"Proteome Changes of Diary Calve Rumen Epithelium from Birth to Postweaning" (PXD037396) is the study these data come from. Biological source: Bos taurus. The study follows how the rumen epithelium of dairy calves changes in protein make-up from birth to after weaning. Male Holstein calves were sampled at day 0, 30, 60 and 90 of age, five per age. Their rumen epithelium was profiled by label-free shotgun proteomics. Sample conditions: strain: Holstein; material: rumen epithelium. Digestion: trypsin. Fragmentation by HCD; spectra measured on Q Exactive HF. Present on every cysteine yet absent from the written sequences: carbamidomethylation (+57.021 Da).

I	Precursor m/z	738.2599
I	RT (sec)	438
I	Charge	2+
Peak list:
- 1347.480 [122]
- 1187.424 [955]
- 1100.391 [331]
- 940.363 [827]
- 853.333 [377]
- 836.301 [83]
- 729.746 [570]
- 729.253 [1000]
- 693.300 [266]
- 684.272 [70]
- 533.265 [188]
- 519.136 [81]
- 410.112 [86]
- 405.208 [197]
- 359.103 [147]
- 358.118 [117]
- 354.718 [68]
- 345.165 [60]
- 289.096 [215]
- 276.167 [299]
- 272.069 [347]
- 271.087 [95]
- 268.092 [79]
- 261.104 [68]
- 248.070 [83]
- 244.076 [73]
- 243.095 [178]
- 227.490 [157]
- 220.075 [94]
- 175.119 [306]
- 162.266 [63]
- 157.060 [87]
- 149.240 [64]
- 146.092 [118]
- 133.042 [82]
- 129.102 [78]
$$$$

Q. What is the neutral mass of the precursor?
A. The m/z less the proton mass (1.00728), all multiplied by 2, is 1474.505 Da.

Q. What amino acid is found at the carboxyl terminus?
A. R, that is, arginine.

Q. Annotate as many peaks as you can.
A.
175.119 → y1 +R
276.167 → y2 +T
405.208 → y3 +E
533.265 → y4 +Q
693.300 → y5 +C
853.333 → y6 +C
940.363 → y7 +S
1100.391 → y8 +C
1187.424 → y9 +S
289.096 → b2 +QC
836.301 → y6-NH3
271.087 → b2-H2O
272.069 → b2-NH3
358.118 → b3-H2O
359.103 → b3-NH3
519.136 → b4-NH3
261.104 → a2
729.253 → precursor-H2O++
729.746 → precursor-NH3++
220.075 → int CS-CO
248.070 → int CS
133.042 → immonium C(cam)

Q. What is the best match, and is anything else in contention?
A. QCSCSCCQETR
Confidence in the match: near certain

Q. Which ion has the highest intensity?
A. Identity of m/z 729.253: precursor-H2O++ - the whole peptide after loss of water.

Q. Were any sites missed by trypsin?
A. No, none.